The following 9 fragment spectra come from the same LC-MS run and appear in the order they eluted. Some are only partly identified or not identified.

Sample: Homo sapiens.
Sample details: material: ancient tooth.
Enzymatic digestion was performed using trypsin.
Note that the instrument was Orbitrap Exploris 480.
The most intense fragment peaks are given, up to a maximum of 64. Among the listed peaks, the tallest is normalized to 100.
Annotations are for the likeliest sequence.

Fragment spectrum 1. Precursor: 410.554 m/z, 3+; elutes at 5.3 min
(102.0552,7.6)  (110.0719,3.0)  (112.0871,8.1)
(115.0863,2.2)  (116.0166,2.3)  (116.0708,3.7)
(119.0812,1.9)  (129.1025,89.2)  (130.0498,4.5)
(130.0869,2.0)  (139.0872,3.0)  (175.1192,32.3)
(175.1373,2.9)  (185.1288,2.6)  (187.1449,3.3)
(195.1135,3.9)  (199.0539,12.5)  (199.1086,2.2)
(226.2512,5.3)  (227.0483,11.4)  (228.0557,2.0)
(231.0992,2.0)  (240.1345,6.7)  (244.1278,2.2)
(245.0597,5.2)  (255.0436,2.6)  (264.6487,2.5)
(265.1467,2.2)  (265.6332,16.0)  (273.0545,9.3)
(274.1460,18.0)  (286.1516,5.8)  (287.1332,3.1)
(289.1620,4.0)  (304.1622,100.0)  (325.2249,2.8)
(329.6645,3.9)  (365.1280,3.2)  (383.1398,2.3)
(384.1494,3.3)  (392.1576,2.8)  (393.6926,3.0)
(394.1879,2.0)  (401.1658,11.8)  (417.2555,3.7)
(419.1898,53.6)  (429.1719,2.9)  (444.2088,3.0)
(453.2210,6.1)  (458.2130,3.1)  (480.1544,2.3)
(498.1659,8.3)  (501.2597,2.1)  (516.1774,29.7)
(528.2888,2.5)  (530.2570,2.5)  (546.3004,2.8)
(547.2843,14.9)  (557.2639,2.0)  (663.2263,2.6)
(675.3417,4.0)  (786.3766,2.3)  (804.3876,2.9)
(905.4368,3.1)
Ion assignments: no assignments
Leading candidate: none found

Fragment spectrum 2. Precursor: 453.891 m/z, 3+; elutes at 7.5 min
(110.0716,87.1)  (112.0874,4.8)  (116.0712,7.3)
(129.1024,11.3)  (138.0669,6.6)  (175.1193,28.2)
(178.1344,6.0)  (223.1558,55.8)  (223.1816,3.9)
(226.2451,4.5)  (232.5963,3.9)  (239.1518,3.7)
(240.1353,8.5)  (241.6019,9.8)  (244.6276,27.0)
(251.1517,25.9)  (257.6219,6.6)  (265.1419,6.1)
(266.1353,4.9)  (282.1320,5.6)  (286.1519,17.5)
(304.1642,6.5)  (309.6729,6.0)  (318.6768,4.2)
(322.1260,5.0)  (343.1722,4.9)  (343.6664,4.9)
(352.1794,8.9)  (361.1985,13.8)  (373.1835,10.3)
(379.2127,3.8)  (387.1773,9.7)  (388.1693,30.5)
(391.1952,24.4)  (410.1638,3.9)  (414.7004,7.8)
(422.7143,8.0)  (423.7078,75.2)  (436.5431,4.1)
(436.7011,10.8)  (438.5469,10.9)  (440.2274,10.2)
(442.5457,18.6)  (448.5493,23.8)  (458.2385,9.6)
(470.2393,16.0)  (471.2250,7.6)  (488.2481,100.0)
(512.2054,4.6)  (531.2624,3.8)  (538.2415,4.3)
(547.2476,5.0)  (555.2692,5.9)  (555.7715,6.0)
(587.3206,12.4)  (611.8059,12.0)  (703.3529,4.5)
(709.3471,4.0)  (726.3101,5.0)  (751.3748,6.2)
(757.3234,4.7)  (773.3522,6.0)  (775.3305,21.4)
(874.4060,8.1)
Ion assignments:
488.2481,y4
110.0716,H immonium
223.1558,a2
175.1193,y1
244.6276,y4^2
251.1517,b2
391.1952,y3
286.1519,y2-H2O
470.2393,y4-H2O
361.1985,b3-H2O
587.3206,y5
611.8059,y10^2
373.1835,y3-H2O
387.1773,b6^2
471.2250,y4-NH3
304.1642,y2
309.6729,b5-H2O^2
773.3522,b6
555.7715,y9^2 M+1
555.2692,y9^2
112.0874,R-NH3 immonium
318.6768,b5^2
379.2127,b3
Leading candidate: HIQKEDVPSER, carrying a sodium ion in place of a proton (+21.982 Da) at an undetermined site [high]

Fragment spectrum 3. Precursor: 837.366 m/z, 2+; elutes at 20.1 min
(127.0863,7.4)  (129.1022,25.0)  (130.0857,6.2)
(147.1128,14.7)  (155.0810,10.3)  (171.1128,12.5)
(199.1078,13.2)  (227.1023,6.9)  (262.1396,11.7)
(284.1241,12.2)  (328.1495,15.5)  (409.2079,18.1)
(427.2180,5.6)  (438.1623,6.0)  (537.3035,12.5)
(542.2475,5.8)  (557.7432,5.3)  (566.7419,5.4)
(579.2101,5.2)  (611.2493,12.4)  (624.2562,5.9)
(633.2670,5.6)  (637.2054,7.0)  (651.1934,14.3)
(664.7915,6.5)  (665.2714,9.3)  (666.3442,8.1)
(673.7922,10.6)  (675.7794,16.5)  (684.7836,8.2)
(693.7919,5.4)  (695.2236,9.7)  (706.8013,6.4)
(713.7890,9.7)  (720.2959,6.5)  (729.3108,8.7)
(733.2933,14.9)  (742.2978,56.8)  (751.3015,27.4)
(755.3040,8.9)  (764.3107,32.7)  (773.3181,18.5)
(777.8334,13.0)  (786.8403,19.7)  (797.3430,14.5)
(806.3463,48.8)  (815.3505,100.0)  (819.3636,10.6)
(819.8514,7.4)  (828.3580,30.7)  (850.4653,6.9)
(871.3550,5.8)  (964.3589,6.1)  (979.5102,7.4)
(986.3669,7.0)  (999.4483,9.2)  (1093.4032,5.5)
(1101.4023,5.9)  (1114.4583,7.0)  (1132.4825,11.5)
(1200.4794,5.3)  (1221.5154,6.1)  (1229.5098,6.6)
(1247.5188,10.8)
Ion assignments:
764.3107,b13^2
828.3580,p-H2O^2
129.1022,y1-H2O
786.8403,y13^2
409.2079,y3
328.1495,b3
147.1128,y1
199.1078,b2
777.8334,y13-H2O^2
171.1128,a2
537.3035,y4
262.1396,y2
1132.4825,y9
1247.5188,y10
673.7922,y11^2
695.2236,b6
755.3040,b13-H2O^2
729.3108,y12-H2O^2
666.3442,y5
979.5102,y8
850.4653,y7
227.1023,internal PE
1229.5098,y10-H2O
664.7915,y11-H2O^2
706.8013,b12^2
130.0857,y1-NH3
624.2562,y10^2
542.2475,b5
427.2180,b4
633.2670,b11^2
566.7419,y9^2
557.7432,y9-H2O^2
Leading candidate: TPEVDDEALEKFDK with a calcium ion in place of two protons (+37.947 Da); the site is not settled [high]

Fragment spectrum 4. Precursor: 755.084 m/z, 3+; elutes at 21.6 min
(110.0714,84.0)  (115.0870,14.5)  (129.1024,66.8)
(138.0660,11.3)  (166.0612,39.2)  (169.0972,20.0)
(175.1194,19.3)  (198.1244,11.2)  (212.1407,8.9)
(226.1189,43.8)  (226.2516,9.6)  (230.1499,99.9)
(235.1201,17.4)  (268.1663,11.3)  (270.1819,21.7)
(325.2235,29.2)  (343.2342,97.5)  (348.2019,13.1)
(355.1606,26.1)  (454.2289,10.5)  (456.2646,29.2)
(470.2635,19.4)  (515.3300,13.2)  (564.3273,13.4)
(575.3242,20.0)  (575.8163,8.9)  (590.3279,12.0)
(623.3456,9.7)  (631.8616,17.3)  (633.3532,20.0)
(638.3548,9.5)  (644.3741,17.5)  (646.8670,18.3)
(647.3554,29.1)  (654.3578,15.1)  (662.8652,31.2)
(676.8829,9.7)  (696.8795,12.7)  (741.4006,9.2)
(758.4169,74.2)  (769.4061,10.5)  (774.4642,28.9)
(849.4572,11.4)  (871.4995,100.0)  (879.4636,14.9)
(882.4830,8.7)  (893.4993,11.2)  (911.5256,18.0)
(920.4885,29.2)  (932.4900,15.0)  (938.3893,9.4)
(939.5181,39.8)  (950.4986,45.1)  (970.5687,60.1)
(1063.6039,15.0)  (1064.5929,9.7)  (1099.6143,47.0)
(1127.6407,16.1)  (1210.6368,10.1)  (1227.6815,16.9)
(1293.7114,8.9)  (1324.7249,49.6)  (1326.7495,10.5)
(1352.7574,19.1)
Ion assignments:
871.4995,y7
110.0714,H immonium
758.4169,y6
970.5687,y8
1324.7249,y11
1099.6143,y9
226.1189,internal PQ
939.5181,b8
662.8652,y11^2
355.1606,internal PQE
270.1819,internal IK(+27.99)
470.2635,b8^2
175.1194,y1
911.5256,a8
644.3741,y5
235.1201,b2
1227.6815,y10
654.3578,y11-NH3^2
1063.6039,y18^2
515.3300,y4
348.2019,b3
696.8795,b12^2
268.1663,internal GLP
198.1244,internal PQ-CO
454.2289,internal PQEV
769.4061,b6
1210.6368,y10-NH3
623.3456,b5-H2O
Leading candidate: HPIK(+27.99)HQGLPQEVLNENLLR [high]
Matched intensity: 50%

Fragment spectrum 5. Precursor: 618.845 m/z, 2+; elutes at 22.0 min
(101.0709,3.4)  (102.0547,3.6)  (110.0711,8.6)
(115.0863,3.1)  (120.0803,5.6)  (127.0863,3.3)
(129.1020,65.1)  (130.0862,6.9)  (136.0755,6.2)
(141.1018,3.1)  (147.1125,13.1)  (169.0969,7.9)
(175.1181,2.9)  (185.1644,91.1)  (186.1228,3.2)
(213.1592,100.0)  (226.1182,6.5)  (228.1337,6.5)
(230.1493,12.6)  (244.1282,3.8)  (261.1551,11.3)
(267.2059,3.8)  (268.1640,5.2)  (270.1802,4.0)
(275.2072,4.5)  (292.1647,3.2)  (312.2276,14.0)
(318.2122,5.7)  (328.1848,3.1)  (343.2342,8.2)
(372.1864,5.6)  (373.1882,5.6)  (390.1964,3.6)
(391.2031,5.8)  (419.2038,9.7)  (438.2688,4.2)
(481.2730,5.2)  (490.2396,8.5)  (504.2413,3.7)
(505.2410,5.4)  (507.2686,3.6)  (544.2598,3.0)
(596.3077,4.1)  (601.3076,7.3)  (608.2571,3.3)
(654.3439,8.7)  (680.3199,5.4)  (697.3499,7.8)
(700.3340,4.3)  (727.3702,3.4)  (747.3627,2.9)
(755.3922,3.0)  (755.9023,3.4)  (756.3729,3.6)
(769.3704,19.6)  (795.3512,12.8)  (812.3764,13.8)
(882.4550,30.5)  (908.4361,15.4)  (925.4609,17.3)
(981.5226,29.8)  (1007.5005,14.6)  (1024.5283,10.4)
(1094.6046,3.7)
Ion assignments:
213.1592,b2
185.1644,a2
129.1020,y1-H2O
925.4609,y7
908.4361,y7-NH3
1007.5005,y8-NH3
312.2276,b3
812.3764,y6
147.1125,y1
795.3512,y6-NH3
1024.5283,y8
697.3499,y5
130.0862,y1-NH3
136.0755,Y immonium
318.2122,y2
680.3199,y5-NH3
481.2730,y3
596.3077,y4
328.1848,internal VLD
Leading candidate: VLVLDTDYK(+43.01)K [high]
Matched intensity: 58%

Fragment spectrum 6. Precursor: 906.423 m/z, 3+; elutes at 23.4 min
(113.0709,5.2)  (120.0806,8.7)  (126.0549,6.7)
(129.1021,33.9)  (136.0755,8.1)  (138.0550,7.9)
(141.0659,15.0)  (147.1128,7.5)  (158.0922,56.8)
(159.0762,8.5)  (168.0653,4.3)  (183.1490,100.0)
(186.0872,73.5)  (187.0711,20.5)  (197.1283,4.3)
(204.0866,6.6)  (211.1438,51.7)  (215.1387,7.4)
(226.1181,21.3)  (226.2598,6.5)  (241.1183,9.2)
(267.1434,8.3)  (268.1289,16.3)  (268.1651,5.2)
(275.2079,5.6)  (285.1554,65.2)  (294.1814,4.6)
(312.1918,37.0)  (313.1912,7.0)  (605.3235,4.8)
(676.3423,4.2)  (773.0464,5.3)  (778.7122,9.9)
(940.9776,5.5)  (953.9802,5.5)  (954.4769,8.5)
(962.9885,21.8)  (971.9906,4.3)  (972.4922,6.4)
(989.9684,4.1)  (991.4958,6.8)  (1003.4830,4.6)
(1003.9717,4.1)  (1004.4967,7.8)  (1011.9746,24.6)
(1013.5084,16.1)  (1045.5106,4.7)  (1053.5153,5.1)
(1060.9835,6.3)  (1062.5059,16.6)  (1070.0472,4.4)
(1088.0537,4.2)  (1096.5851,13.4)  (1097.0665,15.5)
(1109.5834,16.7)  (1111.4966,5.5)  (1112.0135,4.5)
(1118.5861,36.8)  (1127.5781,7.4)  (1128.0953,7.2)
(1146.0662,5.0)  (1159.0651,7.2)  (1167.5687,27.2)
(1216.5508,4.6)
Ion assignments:
186.0872,b2
285.1554,b3
158.0922,a2
312.1918,internal PIT
129.1021,y1-H2O
1167.5687,y20-H3PO4^2
1011.9746,y17-H3PO4^2
1062.5059,y18-H3PO4^2
268.1289,b3-NH3
267.1434,b3-H2O
147.1128,y1
275.2079,y2
1111.4966,y18^2
268.1651,internal AVP
605.3235,y5
294.1814,internal PIT-H2O
1216.5508,y20^2
Leading candidate: NAVPITPTLNREQLS(+79.97)TS(+79.97)EENSKK as its M+1 isotope [very low] or NAVPITPTLNREQLS(+79.97)T(+79.97)SEENSKK as its M+1 isotope [very low] or NAVPITPTLNREQLST(+79.97)S(+79.97)EENSKK as its M+1 isotope [very low] or NAVPITPT(+79.97)LNREQLS(+79.97)TSEENSKK as its M+1 isotope [very low]
The doubt is over which residue is modified.

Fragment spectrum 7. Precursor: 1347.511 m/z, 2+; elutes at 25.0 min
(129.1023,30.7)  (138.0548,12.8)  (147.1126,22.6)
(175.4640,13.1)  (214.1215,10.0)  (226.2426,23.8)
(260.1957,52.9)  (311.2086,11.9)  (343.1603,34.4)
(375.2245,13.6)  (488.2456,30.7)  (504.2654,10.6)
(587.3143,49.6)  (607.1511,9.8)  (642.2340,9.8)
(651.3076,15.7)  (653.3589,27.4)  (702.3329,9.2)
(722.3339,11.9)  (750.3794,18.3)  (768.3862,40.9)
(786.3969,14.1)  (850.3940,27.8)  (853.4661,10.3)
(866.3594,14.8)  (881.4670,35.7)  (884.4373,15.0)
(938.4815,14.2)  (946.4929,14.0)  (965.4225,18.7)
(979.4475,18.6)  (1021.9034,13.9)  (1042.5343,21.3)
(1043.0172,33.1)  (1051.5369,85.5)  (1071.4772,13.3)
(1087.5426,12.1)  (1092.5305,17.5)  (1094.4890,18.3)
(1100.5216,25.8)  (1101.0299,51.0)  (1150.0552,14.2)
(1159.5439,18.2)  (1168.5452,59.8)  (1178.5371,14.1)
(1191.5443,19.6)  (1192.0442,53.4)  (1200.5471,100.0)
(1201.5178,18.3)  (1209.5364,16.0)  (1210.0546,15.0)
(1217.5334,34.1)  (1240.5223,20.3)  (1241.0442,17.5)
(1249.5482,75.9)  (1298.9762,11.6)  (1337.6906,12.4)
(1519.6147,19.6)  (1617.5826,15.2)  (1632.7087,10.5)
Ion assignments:
260.1957,y2
768.3862,b7-H3PO4
881.4670,b8-H3PO4
343.1603,b3
129.1023,y1-H2O
850.3940,y7
653.3589,b6-H3PO4
147.1126,y1
965.4225,y8
979.4475,b8
651.3076,y5
1617.5826,y14-H3PO4
866.3594,b7
938.4815,b9-H3PO4
786.3969,y7-CH4SO
375.2245,y3
722.3339,y6
504.2654,y4
214.1215,b2
Leading candidate: VNELS(+79.97)KDIGS(+79.97)ES(+79.97)TEDQAM(+15.99)EDIK [low] or VNELS(+79.97)KDIGSES(+79.97)T(+79.97)EDQAM(+15.99)EDIK [very low] or VNELS(+79.97)KDIGS(+79.97)EST(+79.97)EDQAM(+15.99)EDIK [very low]
The doubt is over which residue is modified.

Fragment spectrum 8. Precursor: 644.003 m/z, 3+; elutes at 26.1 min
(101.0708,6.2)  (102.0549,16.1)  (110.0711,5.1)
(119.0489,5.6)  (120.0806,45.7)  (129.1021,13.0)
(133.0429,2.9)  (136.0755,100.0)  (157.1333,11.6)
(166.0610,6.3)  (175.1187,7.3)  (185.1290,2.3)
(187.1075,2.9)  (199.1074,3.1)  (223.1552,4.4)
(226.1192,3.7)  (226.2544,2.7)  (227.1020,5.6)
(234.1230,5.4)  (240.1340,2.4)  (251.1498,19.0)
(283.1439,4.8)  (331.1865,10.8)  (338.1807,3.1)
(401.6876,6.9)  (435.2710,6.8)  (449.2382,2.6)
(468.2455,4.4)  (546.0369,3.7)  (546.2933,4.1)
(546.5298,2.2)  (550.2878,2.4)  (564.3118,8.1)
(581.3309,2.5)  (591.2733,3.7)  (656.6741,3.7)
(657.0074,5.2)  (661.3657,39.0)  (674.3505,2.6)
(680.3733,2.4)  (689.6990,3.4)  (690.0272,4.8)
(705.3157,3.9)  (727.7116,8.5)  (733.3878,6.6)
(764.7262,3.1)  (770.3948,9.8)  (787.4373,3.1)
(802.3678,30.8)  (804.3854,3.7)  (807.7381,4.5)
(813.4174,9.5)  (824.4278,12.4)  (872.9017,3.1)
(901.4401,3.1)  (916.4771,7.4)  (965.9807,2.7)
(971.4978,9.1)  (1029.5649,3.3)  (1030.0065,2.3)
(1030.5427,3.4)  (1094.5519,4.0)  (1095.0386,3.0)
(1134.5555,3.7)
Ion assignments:
136.0755,Y immonium
661.3657,b11-H2O^2
802.3678,y7
102.0549,E immonium
916.4771,b7
175.1187,y1
401.6876,y7^2
101.0708,Q immonium
468.2455,internal PQLE
546.2933,b4
705.3157,y6
591.2733,y5
226.1192,internal PQ
1029.5649,b8
787.4373,b6
901.4401,y8
674.3505,b5
449.2382,b3
581.3309,internal PQLEI
Leading candidate: YK(+58.01)VPQLEIVPNSAEER [moderate]

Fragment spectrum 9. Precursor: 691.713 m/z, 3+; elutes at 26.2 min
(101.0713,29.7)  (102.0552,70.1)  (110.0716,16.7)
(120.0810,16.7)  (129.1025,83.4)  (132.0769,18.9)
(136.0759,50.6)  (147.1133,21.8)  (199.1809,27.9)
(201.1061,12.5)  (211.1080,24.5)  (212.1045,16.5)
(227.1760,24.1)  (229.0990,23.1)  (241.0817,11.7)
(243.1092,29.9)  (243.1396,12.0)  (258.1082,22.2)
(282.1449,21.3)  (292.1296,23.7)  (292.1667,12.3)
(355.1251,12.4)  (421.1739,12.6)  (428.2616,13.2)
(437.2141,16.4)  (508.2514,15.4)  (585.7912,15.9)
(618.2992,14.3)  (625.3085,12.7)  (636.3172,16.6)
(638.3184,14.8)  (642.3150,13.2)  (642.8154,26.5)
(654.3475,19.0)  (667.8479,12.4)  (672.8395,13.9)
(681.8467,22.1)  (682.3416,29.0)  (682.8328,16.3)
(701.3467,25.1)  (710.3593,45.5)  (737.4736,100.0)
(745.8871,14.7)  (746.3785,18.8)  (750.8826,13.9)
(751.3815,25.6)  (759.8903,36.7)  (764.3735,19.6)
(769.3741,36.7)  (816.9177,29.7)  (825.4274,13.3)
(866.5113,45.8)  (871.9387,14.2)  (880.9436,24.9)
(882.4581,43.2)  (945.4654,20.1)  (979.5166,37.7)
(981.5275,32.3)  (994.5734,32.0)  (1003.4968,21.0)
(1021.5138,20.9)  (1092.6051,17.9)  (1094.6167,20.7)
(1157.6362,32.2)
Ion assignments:
129.1025,y1-H2O
102.0552,E immonium
136.0759,Y immonium
882.4581,y7
979.5166,b9
769.3741,y6
981.5275,y8
211.1080,b2
147.1133,y1
282.1449,b3
1094.6167,y9
654.3475,y5
1092.6051,b10
638.3184,b6
Leading candidate: ID(-18.01)ALNENKVLVLDTDYKK [high]
Matched intensity: 31%